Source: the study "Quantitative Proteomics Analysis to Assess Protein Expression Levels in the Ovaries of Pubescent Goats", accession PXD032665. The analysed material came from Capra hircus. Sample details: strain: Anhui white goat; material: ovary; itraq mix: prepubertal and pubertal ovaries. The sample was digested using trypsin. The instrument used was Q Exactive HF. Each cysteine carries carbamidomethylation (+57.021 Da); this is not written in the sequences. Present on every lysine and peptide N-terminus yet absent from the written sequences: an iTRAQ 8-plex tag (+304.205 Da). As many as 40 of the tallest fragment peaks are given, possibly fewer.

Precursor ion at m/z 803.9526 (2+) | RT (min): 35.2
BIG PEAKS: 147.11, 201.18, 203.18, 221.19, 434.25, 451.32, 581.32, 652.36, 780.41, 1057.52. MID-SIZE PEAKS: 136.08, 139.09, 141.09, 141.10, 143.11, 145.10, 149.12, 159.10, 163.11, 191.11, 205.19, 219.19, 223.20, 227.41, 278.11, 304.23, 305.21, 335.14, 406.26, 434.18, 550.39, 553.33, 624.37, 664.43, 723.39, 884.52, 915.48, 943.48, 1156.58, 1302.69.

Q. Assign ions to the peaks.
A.
451.32	y(1)
550.39	y(2)
664.43	y(3)
884.52	y(5)
434.25	b(1)
581.32	b(2)
652.36	b(3)
723.39	b(4)
780.41	b(5)
943.48	b(6)
1057.52	b(7)
1156.58	b(8)
406.26	a(1)
553.33	a(2)
624.37	a(3)
915.48	a(6)
278.11	internal-YN
136.08	imm(Y)

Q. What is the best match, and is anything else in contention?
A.
* EFAAGYNVK, probability 99%

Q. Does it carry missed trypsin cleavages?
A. No missed cleavages.

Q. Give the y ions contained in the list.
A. y1, y2, y3 and y5.

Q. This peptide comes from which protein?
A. Glutathione peroxidase (GPx4, C7EXB8), residues 116 to 124.

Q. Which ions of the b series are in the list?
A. b1, b2, b3, b4, b5, b6, b7 and b8.